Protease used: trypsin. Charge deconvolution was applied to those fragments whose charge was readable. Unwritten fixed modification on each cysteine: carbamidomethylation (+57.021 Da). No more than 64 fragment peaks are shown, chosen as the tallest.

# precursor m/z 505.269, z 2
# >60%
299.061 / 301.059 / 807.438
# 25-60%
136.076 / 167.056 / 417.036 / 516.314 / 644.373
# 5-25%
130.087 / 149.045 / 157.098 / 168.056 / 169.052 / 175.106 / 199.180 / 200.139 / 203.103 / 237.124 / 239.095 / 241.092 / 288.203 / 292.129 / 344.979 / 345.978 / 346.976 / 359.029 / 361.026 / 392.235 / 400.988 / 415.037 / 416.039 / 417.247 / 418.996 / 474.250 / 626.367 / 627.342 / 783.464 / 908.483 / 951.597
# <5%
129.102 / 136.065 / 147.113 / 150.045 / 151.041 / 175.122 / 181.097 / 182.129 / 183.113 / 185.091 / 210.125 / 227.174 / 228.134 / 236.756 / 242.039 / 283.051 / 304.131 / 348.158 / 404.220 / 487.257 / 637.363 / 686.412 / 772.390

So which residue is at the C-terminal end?
That is arginine (R).

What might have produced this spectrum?
1. TTYQVEIR (prob. 0.99)

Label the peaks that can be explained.
288.203 -> y2, 417.247 -> y3, 516.314 -> y4, 644.373 -> y5, 807.438 -> y6, 404.220 -> y6(2+), 908.483 -> y7, 203.103 -> b2, 626.367 -> y5-H2O, 627.342 -> y5-NH3, 185.091 -> b2-H2O, 348.158 -> b3-H2O, 175.106 -> a2, 136.076 -> imm. Y